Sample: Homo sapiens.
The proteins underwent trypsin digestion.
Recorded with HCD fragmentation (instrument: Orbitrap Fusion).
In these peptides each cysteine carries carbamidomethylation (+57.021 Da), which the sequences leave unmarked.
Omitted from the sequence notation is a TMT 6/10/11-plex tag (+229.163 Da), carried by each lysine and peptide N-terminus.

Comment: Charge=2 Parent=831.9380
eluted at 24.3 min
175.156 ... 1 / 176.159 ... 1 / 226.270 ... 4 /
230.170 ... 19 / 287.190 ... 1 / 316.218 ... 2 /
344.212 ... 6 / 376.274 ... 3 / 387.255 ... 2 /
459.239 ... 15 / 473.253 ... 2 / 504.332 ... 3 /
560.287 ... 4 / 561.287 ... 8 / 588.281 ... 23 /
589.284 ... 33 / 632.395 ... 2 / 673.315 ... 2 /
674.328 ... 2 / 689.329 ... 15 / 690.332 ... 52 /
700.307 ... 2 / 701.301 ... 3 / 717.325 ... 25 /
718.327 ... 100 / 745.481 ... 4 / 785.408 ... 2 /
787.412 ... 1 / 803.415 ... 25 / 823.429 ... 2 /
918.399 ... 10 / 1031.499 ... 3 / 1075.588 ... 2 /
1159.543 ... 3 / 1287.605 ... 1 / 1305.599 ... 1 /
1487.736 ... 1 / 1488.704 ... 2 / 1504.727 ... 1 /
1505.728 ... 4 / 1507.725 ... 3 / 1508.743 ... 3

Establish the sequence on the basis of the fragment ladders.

Neutral mass 1661.861 Da (precursor m/z 831.9380, 2+).

y series, C-terminal residue first, counted from water plus a proton (19.018):
y1 376.274: +357.256 = K(+229.16)
y2 504.332: +128.058 = Q
y3 632.395: +128.063 = Q
y4 745.481: +113.086 = L/I
y? 1075.588: +330.107 = a gap, not read here
Spacing between the final y ion and MH+: 587.28 = a gap, not read here

b-ion series, N-terminus onward, starting at 1.007 (a proton):
b1 287.190: +286.183 = G with the terminal +229.16
b2 344.212: +57.022 = G
b3 473.253: +129.041 = E
b4 588.281: +115.028 = D
b5 689.329: +101.048 = T
b7 918.399: +229.070 = tentatively D + N, order unknown
b8 1031.499: +113.100 = L/I
b9 1159.543: +128.044 = Q
b10 1287.605: +128.062 = Q
Final b -> MH+ less water: 357.25 = K(+229.16)

Together the steps give GGEDT[gap 229.070]LQQK, with each open stretch written as its mass. Mass does not tell L from I, so L stands for either.

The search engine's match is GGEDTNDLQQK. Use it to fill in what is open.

229.070: ND, 229.070 by calculation
Total: 1661.863 Da calculated, 1661.861 Da from the precursor.

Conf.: 99%
Assignments: {"y1": 376.274, "y2": 504.332, "y3": 632.395, "y4": 745.481, "y7": 1075.588, "b1": 287.190, "b2": 344.212, "b3": 473.253, "b4": 588.281, "b5": 689.329, "b7": 918.399, "b8": 1031.499, "b9": 1159.543, "b10": 1287.605, "a2": 316.218, "a4": 560.287, "p-NH3(2+)": 823.429, "tag ion": 230.170}